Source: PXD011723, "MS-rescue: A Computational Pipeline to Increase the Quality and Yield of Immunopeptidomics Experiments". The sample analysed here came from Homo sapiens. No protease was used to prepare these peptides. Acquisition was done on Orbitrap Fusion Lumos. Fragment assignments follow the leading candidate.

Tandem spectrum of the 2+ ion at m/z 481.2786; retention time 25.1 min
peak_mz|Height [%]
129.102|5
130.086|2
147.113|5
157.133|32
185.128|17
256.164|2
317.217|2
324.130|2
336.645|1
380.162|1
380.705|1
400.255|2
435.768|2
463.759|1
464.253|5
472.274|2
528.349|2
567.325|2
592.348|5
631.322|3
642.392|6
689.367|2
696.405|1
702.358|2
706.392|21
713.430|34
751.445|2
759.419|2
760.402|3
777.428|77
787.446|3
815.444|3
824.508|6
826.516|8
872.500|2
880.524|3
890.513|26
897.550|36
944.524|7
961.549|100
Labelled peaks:
y1+ +K 147.113
y3+ +GL 317.217
y4+ +M(+15.99) 464.253
y5+ +K 592.348
y6+ +N 706.392
y7+ +A 777.428
y8+ +L 890.513
b2+ +AL 185.128
b3+ +A 256.164
b7+ 702.358
b8+ +L 815.444
y1-H2O+ 129.102
y1-NH3+ 130.086
y4-CH4SO+ 400.255
y5-CH4SO+ 528.349
y6-CH4SO+ 642.392
y6-NH3+ 689.367
y7-CH4SO+ 713.430
y7-NH3+ 760.402
y7-NH3++ 380.705
y8-CH4SO+ 826.516
b8-CH4SO+ 751.445
a2+ 157.133
a8+ 787.446
precursor-H2O++ 472.274
precursor+ 961.549
Rank 1: ALANKM(+15.99)GLK
Assignment confidence: high
Mods: oxidation on M6 | Matched intensity: 84% | Backbone bonds with an ion: 8 of 8 | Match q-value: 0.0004 | Protein: Beclin-1 (BECN1, Q14457) | Residues: 316-324 | Order not shown by the fragments: none